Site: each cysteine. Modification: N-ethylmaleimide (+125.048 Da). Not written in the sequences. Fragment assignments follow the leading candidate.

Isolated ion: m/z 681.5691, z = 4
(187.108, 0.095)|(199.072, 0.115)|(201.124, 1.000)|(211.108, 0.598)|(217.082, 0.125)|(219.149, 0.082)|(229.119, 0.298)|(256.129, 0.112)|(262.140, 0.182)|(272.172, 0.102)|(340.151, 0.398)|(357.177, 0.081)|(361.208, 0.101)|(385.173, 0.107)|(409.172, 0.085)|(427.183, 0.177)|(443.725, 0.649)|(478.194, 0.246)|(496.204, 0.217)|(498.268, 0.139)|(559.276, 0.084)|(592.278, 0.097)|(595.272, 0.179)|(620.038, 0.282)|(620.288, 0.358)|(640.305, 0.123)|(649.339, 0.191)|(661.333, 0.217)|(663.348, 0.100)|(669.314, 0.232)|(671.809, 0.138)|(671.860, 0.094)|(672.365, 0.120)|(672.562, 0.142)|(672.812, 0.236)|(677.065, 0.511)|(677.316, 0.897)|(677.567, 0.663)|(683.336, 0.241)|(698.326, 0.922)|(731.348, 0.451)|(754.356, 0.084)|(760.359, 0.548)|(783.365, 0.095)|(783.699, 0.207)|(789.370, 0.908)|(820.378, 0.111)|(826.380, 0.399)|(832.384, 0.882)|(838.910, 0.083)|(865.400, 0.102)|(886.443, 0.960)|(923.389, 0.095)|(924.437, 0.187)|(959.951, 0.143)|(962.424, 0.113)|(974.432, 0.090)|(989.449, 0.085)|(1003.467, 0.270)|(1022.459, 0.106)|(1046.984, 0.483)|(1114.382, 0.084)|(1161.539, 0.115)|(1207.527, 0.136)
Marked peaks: 262.14 y2 +DK, 361.21 y3 +V, 498.27 y4 +H, 661.33 y5 +Y, 886.44 y7 +PQ, 443.73 y7(2+), 1161.54 y10 +GSM, 559.28 y14(3+), 924.44 y16(2+) +GD, 959.95 y17(2+) +A, 640.31 y17(3+), 1003.47 y18(2+) +S, 669.31 y18(3+), 1046.98 y19(2+) +S, 698.33 y19(3+), 731.35 y20(3+) +V, 760.36 y21(3+) +S, 789.37 y22(3+) +S, 592.28 y22(4+), 832.38 y23(3+) +E, 865.40 y24(3+) +V, 229.12 b2 +EV, 211.11 b2-H2O, 340.15 b3-H2O, 427.18 b4-H2O, 201.12 a2, 677.07 precursor-H2O(4+), 677.32 precursor-NH3(4+), 187.11 SV internal, 199.07 ES-H2O internal, 217.08 ES internal, 677.57 precursor-NH3(4+) iso1
Peptide call: EVESSVSSAGDKKEEGSMPQYHVDK (prob. 99%)
Elemental formula: C113H179N31O45S
Theoretical neutral mass: 2722.2392 Da
Backbone bonds with an ion: 16 of 24
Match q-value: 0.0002

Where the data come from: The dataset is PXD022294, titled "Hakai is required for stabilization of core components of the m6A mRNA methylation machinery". The sample was sourced from Drosophila melanogaster. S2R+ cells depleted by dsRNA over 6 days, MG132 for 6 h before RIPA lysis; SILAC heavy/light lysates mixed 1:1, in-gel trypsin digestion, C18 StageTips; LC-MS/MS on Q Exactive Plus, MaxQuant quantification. Recorded for this sample: strain: S2R+; material: cells; silac mix: Hakai knockdown (heavy) vs lacZ control knockdown (light), forward. Proteins were subjected to digestion with trypsin. Tandem mass spectra were obtained on Q Exactive Plus by means of HCD fragmentation.